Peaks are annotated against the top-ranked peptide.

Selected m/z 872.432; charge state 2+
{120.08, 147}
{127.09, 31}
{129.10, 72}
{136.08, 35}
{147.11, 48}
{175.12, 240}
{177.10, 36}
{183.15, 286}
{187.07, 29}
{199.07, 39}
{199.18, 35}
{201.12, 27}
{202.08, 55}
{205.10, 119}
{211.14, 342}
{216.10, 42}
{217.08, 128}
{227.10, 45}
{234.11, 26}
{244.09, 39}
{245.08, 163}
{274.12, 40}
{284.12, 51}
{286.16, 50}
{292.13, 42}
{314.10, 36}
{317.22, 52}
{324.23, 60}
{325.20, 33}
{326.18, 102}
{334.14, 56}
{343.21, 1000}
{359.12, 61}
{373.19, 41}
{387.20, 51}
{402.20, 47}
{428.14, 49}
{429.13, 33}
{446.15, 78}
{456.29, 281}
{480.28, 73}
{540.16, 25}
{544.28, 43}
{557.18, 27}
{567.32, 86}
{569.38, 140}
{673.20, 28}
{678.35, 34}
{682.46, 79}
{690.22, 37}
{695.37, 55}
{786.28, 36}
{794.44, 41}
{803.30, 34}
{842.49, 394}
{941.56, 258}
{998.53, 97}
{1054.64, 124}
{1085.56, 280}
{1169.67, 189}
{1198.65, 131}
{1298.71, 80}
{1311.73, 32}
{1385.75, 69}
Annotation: y1 (175.12) | y3 (343.21) | y4 (456.29) | y5 (569.38) | y6 (682.46) | y7 (842.49) | y8 (941.56) | y9 (1054.64) | y10 (1169.67) | y11 (1298.71) | y12 (1385.75) | b2 (245.08) | b3 (359.12) | b4 (446.15) | b6 (690.22) | b7 (803.30) | y3-H2O (325.20) | y3-NH3 (326.18) | b4-H2O (428.14) | b4-NH3 (429.13) | b5-H2O (557.18) | b6-NH3 (673.20) | b7-NH3 (786.28) | a2 (217.08) | internal IP-CO (183.15) | internal NS (202.08) | internal IP (211.14) | internal EN-CO (216.10) | internal EN (244.09) | internal C(cam)I (274.12) | internal LIP (324.23) | internal LVC(cam) (373.19) | internal C(cam)IL (387.20)
Top hit: DENSEDLVC(cam)ILIPAR [very strong, 99%]
Calculated mass: 1742.8509 Da
Intensity explained: 71%
Bond coverage: 12 of 14
From protein: Ecdysteroid-regulated 16 kDa protein (LOC118267732, A0A2H1VE72)
Location: 130-144

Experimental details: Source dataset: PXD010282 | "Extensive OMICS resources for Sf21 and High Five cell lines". The study's record names Spodoptera frugiperda and Trichoplusia ni. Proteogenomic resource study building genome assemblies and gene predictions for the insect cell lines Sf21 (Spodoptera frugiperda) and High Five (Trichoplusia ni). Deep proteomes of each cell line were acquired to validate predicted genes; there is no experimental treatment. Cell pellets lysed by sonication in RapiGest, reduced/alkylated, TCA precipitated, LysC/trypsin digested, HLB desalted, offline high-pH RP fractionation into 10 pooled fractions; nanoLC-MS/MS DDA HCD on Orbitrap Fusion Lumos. Sample details: strain: Sf21; material: cells; extract: tryptic peptides, high pH reversed-phase prefractionated; method: MaxQuant Andromeda peak list, HCD FTMS. The digesting enzyme was trypsin. Fragments with a clear isotope pattern were recalculated as singly charged ions.